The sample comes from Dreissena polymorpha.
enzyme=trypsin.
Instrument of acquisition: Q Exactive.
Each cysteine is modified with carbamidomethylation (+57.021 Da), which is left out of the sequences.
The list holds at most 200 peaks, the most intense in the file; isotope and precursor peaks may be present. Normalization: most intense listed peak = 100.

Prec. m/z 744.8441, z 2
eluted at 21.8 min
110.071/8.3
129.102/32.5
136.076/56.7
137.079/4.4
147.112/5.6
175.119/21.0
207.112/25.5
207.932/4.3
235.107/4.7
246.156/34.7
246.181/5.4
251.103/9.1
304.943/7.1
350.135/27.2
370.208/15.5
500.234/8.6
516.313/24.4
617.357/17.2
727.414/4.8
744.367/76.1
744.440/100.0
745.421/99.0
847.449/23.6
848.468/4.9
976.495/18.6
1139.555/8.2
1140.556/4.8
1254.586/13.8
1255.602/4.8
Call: YADYETETPSGKK, probability 99%
PTMs: none; Theoretical neutral mass: 1487.6780 Da; Precursor error: -2.9 ppm; Bonds covered: 7 of 12; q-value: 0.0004; Measured neutral mass: 1487.674 Da; Residues whose order the peaks leave open: Y1-A2, T6-E7, P9-K12
Assigned peaks: 129.102 (y1-H2O), 136.076 (immonium Y), 137.079 (immonium Y isotope), 147.112 (y1), 207.112 (a2), 235.107 (b2), 350.135 (b3), 370.208 (internal PSGK), 516.313 (y5), 617.357 (y6), 847.449 (y8), 976.495 (y9), 1139.555 (y10), 1140.556 (y10 isotope), 1254.586 (y11)